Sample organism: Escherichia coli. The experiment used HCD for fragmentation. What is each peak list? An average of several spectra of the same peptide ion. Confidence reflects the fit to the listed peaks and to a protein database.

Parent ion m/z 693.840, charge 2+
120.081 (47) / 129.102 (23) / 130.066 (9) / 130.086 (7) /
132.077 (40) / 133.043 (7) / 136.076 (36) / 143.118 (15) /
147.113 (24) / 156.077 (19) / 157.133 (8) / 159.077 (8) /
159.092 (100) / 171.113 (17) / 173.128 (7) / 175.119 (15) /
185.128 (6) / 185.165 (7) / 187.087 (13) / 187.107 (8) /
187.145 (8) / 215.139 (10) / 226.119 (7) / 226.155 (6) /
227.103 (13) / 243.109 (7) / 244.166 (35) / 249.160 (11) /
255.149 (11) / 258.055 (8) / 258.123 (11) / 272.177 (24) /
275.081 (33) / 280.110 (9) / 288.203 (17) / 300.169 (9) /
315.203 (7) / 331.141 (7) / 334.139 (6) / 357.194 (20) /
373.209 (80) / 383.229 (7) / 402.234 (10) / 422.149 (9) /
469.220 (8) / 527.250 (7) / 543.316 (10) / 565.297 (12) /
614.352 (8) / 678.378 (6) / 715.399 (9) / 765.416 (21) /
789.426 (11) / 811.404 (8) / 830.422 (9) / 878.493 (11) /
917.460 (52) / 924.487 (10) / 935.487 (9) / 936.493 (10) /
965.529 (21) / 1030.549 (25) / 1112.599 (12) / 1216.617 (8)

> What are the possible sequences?
1. NC(+57.02)FSISLYSAPK	firm

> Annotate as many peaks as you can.
120.081,immonium F
129.102,y1-H2O
130.086,y1-NH3
133.043,immonium C(cam)
136.076,immonium Y
147.113,y1
226.155,y2-H2O
244.166,y2
258.055,b2-NH3
275.081,b2
315.203,y3
402.234,y4
422.149,b3
565.297,y5
678.378,y6
765.416,y7
878.493,y8
965.529,y9
1112.599,y10